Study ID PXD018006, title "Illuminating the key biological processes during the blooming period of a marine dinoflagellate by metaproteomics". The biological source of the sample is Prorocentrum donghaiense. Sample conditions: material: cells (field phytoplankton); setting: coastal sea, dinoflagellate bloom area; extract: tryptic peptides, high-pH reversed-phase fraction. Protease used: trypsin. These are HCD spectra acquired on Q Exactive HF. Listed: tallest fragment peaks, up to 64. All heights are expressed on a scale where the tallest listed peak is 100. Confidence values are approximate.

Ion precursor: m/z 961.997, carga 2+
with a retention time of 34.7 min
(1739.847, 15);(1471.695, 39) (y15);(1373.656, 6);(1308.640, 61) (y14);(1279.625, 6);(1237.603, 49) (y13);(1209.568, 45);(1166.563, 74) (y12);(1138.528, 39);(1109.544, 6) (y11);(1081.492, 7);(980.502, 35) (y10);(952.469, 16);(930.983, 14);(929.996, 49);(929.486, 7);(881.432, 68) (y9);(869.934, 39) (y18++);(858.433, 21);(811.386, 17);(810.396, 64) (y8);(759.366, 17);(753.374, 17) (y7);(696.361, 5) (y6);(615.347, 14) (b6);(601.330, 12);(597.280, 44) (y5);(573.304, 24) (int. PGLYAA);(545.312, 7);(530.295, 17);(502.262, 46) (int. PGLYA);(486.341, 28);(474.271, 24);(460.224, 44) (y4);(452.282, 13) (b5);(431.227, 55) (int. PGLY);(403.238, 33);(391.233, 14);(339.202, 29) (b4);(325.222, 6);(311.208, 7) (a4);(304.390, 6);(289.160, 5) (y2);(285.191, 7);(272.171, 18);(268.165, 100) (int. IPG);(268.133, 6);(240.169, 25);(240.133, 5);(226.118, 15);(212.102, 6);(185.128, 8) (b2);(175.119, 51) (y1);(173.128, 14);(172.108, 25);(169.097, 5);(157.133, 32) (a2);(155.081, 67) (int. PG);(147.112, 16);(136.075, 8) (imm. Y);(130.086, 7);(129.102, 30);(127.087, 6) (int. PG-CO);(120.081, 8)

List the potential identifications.
- AIPGLYAAGEVAGGVHGNNR, 0.99